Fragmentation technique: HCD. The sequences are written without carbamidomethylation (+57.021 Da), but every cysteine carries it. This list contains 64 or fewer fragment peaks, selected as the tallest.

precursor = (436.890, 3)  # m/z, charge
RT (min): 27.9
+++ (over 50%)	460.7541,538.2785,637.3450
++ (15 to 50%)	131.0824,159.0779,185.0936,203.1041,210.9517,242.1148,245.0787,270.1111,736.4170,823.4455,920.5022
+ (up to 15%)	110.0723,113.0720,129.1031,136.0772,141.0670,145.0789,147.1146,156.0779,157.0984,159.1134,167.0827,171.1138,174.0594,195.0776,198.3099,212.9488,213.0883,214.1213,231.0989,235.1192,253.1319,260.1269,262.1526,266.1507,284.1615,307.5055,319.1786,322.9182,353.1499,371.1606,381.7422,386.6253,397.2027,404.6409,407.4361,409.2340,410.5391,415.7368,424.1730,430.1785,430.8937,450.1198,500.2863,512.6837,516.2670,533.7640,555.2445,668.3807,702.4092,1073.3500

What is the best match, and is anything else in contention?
{"TGTEPSVVERPH": "90%"}

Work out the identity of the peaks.
y(1) 156.0779; y(2) 253.1319; y(3) 409.2340; y(4) 538.2785; y(5) 637.3450; y(5) 2+ 319.1786; y(6) 736.4170; y(7) 823.4455; y(8) 920.5022; y(8) 2+ 460.7541; b(2) 159.0779; b(3) 260.1269; y(2)-H2O 235.1192; y(9)-H2O 2+ 516.2670; b(2)-H2O 141.0670; b(3)-H2O 242.1148; b(4)-H2O 371.1606; b(6)-H2O 555.2445; a(2) 131.0824; precursor-H2O 3+ 430.8937; internal-PS-CO 157.0984; internal-PS-H2O 167.0827; internal-PS 185.0936; internal-TE-CO 203.1041; internal-TE-H2O 213.0883; internal-TE 231.0989; internal-PSV-H2O 266.1507; internal-PSV 284.1615; internal-PSVVER 668.3807; imm. H 110.0723

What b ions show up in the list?
b2 and b3.

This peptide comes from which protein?
CDK5 regulatory subunit-associated protein 3 (CDK5RAP3, Q96JB5), residues 243 to 254.

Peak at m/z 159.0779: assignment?
m/z 159.0779 corresponds to b(2), i.e. the first 2 residues (TG), charge 1+.